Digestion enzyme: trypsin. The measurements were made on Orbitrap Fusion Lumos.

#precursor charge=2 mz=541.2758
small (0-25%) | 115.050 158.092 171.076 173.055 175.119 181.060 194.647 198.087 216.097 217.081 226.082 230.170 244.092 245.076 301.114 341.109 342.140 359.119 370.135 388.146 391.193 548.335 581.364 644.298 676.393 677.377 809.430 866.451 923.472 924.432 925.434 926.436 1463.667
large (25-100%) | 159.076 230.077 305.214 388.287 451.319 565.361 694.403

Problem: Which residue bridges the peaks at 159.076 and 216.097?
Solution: A gap of 57.021 fits glycine (G), residue mass 57.021.

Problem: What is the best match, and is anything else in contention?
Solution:
1) SAGGDENK(+304.21)	99%

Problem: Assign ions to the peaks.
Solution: internal-GG (115.050), b2 (159.076), internal-GD (173.055), b3-H2O (198.087), b3 (216.097), internal-DE-CO (217.081), internal-EN-H2O (226.082), internal-GGD (230.077), internal-EN (244.092), internal-DE (245.076), internal-AGGD (301.114), whole tag (305.214), internal-DEN-H2O (341.109), internal-DEN (359.119), b5-H2O (370.135), b5 (388.146), y1 (451.319), y2-NH3 (548.335), y2 (565.361), y3-H2O (676.393), y3-NH3 (677.377), y3 (694.403), y4 (809.430), y5 (866.451), y6 (923.472)

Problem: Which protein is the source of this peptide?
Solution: Signal recognition particle subunit SRP68 (Srp68, Q8BMA6), residues 31 to 38.

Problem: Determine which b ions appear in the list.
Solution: b2, b3 and b5.

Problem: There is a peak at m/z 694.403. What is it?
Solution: That peak, m/z 694.403, is y3: the last 3 residues (ENK), charge 1+.